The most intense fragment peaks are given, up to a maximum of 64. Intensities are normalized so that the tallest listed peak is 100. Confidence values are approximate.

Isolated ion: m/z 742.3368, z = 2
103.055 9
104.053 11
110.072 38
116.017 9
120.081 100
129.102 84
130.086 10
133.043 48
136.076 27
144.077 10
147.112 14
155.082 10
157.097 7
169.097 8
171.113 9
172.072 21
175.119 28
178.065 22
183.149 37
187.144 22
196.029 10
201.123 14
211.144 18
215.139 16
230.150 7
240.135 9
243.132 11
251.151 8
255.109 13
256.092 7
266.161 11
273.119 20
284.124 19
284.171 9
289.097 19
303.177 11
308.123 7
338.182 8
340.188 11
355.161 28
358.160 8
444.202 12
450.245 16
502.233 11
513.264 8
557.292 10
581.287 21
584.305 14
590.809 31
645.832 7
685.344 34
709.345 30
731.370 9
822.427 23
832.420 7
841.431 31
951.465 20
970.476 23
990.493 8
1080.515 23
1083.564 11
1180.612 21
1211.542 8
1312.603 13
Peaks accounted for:
y1 +R 175.119
y2 +Q 303.177
y3 +F 450.245
y4 +M 581.287
y5 +Q 709.345
y6 +I 822.427
y7 +E 951.465
y8 +E 1080.515
y10 +TM 1312.603
b1 +(carb)-Q 172.072
b2 +T 273.119
b2-H2O 255.109
b2-NH3 256.092
a1 144.077
EIQM internal 502.233
imm. M 104.053
imm. F 120.081
Best match: (carb)-QTMEEIQMFQR
Confidence in the match: very likely, 90%
Mods: carbamylation on the N-terminus | Formula: C61H98N18O21S2 | Calculated mass: 1482.6595 Da | Mass error: -0.3 ppm | Matched intensity: 32% | Bonds covered: 10 of 10 | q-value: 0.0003 | Taxon: Nematostella vectensis | Measured neutral mass: 1482.659 Da

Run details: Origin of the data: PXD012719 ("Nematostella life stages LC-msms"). Species sampled: Nematostella vectensis. The proteins had been digested by trypsin. Instrument: Q Exactive (fragmentation by HCD).